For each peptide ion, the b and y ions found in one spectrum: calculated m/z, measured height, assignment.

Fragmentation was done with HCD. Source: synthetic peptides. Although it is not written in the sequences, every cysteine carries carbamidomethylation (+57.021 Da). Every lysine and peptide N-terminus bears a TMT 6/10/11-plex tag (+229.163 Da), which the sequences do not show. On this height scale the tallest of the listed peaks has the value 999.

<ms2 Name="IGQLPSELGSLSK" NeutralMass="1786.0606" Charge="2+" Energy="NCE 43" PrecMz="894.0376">
<mz>343.254 376.276 400.276 463.308 528.334 576.392 641.418 663.424 720.445 825.503 833.529 954.546 962.572 1049.604 1067.630 1146.657 1211.683 1259.741 1444.821</mz>
<intensity>350 300 360 300 999 130 360 130 260 30 160 90 60 60 40 290 30 50 30</intensity>
<assignment>"b1" "y1" "b2" "y2" "b3" "y3" "b4" "y4" "y5" "b6" "y6" "b7" "y7" "y8" "b8" "y9" "b10" "y10" "y12"</assignment>
</ms2>

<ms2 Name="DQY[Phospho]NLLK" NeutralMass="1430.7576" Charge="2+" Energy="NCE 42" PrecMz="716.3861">
<mz>345.197 376.276 473.256 489.360 602.444 716.285 716.487 830.328 943.412 959.516 1056.496 1087.575</mz>
<intensity>959 999 350 390 160 60 60 360 230 40 110 20</intensity>
<assignment>"b1" "y1" "b2" "y2" "y3" "b3" "y4" "b4" "b5" "y5" "b6" "y6"</assignment>
</ms2>

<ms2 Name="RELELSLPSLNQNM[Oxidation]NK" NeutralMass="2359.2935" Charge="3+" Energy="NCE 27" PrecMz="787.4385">
<mz>314.703 319.181 376.202 376.276 379.224 386.271 435.766 440.231 479.282 490.319 497.253 535.824 553.795 584.350 627.866 645.837 684.408 702.379 741.430 751.397 757.441 805.459 862.481 870.525 879.456 935.998 957.557 993.020 993.498 1070.641 1193.615 1254.725 1290.667 1367.810 1481.853</mz>
<intensity>24 48 119 214 143 24 95 119 309 357 214 904 95 190 547 999 380 95 500 380 71 452 214 48 119 71 95 24 190 333 24 48 95 48 24</intensity>
<assignment>"b3^2+" "y3^2+" "y4^2+" "y1" "b4^2+" "b1" "b5^2+" "y5^2+" "b6^2+" "y2" "y6^2+" "b7^2+" "y7^2+" "b8^2+" "b9^2+" "y9^2+" "b10^2+" "y10^2+" "b11^2+" "y4" "b4" "b12^2+" "b13^2+" "b5" "y5" "b14^2+" "b6" "b15^2+" "y6" "b7" "y8" "b9" "y9" "b10" "b11"</assignment>
</ms2>

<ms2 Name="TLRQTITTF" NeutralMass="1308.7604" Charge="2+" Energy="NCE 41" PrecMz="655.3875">
<mz>166.086 267.134 331.218 364.734 415.258 444.302 471.800 522.324 572.848 600.403 728.462 829.509 866.473 942.593 979.557 1043.641</mz>
<intensity>999 856 690 285 999 928 476 523 309 690 119 404 119 238 238 143</intensity>
<assignment>"y1" "y2" "b1" "b4^2+" "b5^2+" "b2" "b6^2+" "b7^2+" "b8^2+" "b3" "b4" "b5" "y7" "b6" "y8" "b7"</assignment>
</ms2>

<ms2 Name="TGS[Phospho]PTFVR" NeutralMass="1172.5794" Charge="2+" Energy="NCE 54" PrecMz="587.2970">
<mz>175.119 274.187 331.218 388.239 421.256 522.303 619.356</mz>
<intensity>999 140 330 310 80 30 100</intensity>
<assignment>"y1" "y2" "b1" "b2" "y3" "y4" "y5"</assignment>
</ms2>